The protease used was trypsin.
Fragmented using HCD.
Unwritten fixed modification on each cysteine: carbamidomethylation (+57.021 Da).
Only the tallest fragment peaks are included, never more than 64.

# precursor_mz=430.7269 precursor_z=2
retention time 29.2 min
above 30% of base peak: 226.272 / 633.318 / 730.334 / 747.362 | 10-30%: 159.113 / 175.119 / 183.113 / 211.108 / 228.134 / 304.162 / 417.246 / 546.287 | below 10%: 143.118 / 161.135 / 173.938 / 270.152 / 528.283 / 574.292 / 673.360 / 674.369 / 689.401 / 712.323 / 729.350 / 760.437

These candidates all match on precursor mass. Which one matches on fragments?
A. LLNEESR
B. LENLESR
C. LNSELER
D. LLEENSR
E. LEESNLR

LNSELER, candidate C. Matched b and y ions stand at 2 for A, 2 for B, 7 for C, 2 for D and 2 for E.

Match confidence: 0.99
Fragment annotation: 175.119 = y1 | 304.162 = y2 | 417.246 = y3 | 546.287 = y4 | 633.318 = y5 | 747.362 = y6 | 228.134 = b2 | 528.283 = y4-H2O | 729.350 = y6-H2O | 730.334 = y6-NH3 | 211.108 = b2-NH3